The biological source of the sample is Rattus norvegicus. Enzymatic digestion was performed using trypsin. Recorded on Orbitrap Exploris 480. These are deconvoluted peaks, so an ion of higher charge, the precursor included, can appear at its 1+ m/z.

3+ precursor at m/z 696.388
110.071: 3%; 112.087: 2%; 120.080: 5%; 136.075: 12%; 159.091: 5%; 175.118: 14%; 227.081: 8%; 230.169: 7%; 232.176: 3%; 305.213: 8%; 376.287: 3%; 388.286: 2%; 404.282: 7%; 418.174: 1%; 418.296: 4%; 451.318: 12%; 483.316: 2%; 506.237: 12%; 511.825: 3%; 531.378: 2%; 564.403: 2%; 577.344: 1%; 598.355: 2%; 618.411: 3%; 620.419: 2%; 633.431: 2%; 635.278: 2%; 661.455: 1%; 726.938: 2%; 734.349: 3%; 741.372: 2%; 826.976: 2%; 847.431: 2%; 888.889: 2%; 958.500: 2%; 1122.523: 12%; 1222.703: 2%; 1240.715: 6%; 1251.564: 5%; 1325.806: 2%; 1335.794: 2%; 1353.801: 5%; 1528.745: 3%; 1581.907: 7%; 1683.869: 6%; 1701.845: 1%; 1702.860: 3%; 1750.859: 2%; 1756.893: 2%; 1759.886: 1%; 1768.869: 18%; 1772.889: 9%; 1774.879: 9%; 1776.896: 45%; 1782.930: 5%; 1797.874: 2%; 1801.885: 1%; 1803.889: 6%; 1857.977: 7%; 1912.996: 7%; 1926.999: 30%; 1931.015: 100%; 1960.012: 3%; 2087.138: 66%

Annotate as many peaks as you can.
175.12 → y1 +R
506.24 → y4 +AME
635.28 → y5 +E
734.35 → y6 +V
847.43 → y7 +I
1122.52 → y10 +GMS
1251.56 → y11 +E
1683.87 → y12 +K[+304.2071]
404.28 → b1 +[+304.2071]-V
483.32 → b3^2 +K[+304.2071]E
511.83 → b4^2 +G
577.34 → b5^2 +M
1240.72 → b6 +S
1353.80 → b7 +I
726.94 → b8^2 +V
1581.91 → b9 +E
826.98 → b10^2 +A
418.17 → y3-NH3
1222.70 → b6-H2O
1335.79 → b7-H2O
376.29 → a1
1325.81 → a7
2087.14 → parent
112.09 → Imm-R-NH3
305.21 → intact tag

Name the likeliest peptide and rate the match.
[+304.2071]-VK[+304.2071]EGMSIVEAMER
Confidence: high, 99%

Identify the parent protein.
Peptidyl-prolyl cis-trans isomerase A (Ppia, P10111), residues 132 to 144; the same sequence is also encoded elsewhere (other genes: 1).

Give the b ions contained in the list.
b1, b3, b4, b5, b6, b7, b8, b9 and b10.